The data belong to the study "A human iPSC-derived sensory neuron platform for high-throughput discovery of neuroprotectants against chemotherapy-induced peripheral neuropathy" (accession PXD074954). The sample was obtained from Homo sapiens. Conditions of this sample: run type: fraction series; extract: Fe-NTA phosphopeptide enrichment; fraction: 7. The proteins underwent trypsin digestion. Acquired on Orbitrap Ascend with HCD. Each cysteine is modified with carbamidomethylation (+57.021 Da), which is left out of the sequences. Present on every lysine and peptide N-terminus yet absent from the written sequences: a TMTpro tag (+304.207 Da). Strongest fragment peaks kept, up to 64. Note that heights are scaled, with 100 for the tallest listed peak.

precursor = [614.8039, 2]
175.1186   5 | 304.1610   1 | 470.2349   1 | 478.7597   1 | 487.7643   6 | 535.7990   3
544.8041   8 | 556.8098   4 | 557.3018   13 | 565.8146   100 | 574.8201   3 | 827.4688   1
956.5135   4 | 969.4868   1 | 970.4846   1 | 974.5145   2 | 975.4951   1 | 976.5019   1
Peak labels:
* 565.8146 = parent-98(2+)
* 175.1186 = y1
* 956.5135 = b6-98
* 827.4688 = b5-98
* 304.1610 = y2
* 470.2349 = y4-98
* 478.7597 = b6-98(2+)
Sequence: ERAPS(ph)ER (prob. 99%)
Chemical formula: C41[13C]7H83N14[15N]2O19P; Backbone bonds with an ion: 2 of 6; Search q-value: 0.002; Source protein: Segment polarity protein dishevelled homolog DVL-3 (DVL3, Q92997); Order not shown by the fragments: E1-S5